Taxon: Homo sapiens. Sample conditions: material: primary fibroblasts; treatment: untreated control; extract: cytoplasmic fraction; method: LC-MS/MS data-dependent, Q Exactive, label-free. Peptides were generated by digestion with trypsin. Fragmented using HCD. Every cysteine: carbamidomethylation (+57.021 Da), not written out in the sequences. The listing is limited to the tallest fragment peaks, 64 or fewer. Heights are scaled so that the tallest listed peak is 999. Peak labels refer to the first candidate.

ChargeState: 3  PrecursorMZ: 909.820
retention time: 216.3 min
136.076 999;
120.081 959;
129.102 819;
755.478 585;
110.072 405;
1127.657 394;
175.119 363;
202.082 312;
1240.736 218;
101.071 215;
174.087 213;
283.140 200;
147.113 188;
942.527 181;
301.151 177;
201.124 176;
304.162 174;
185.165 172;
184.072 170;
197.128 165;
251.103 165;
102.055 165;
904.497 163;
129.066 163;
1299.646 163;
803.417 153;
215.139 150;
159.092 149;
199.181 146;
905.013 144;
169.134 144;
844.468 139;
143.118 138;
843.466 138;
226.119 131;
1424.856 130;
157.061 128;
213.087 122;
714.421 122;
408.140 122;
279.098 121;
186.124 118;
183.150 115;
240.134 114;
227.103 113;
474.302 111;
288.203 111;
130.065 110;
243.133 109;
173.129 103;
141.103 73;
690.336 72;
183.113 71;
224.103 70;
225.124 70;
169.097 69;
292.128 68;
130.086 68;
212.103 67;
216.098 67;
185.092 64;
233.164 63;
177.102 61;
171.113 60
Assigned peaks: immonium Q = 101.071, immonium E = 102.055, immonium F = 120.081, immonium Y = 136.076, int LG-28 = 143.118, int LG = 171.113, a2 = 174.087, y1 = 175.119, b2-18 = 184.072, int GK = 186.124, b2 = 202.082, int EL-28 = 215.139, int SQ = 216.098, int EL-18 = 225.124, int EL = 243.133, b3-18 = 283.140, y2 = 288.203, int GFS = 292.128, b3 = 301.151, y6 = 714.421, y7 = 843.466, y7 isotope = 844.468, y16^2+ = 904.497, y8 = 942.527, y10 = 1127.657, y11 = 1240.736, y13 = 1424.856
Proposed peptide: NSVGFSSQLYGYALLGKVELQQGLR (prob. 0.90)
Formula: C123H195N33O37 | Calculated monoisotopic mass: 2726.4392 Da | Cleavages seen: 11 of 24 | Taxon: Homo sapiens | Order not shown by the fragments: N1-S2, G4-L9, Y10-Y12, A13-L14, G16-K17, L20-G23